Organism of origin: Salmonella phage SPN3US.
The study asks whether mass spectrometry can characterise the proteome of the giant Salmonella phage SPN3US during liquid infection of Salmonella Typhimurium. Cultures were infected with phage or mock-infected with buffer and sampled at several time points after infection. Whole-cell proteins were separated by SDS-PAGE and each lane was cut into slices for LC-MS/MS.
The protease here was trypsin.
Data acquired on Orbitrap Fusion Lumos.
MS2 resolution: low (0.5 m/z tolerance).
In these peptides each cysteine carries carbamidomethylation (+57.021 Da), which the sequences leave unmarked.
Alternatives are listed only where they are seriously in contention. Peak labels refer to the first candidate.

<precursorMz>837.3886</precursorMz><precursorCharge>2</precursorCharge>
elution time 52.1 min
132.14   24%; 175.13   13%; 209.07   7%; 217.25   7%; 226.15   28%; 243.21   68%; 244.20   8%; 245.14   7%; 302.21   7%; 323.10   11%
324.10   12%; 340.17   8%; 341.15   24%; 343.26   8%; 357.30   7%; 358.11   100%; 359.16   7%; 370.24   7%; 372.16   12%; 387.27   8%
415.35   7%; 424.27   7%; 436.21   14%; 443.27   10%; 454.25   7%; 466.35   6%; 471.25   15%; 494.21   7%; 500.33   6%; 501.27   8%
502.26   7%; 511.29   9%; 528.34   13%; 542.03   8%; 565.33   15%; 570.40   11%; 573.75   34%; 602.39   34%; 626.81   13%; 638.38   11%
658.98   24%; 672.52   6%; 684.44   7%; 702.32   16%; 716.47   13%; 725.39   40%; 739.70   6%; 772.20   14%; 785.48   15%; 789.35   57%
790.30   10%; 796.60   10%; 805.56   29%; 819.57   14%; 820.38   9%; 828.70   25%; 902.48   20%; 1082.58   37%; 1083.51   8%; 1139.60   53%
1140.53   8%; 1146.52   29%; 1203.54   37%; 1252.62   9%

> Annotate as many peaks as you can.
y1: 175.13
y3: 436.21
y4: 565.33
y5: 702.32
y6: 789.35
y7: 902.48
y9: 1146.52
y9++: 573.75
y10: 1203.54
y10++: 602.39
y11++: 658.98
y12++: 716.47
b2: 243.21
b3: 358.11
b4: 471.25
b5: 528.34
b2-NH3: 226.15
b3-H2O: 340.17
b3-NH3: 341.15
b4-NH3: 454.25
b5-NH3: 511.29
a4: 443.27
a5: 500.33
parent-H2O++: 828.70
b3 isotope: 359.16
y6 isotope: 790.30

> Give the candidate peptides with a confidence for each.
NQDLGPFISHEM[Oxidation]NR (almost certain)

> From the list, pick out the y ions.
y1, y3, y4, y5, y6, y7, y9, y10, y11 and y12.

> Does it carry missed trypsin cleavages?
No missed sites.

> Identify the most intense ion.
What appears at m/z 358.11 is b3, namely the first 3 residues (NQD), charge 1+.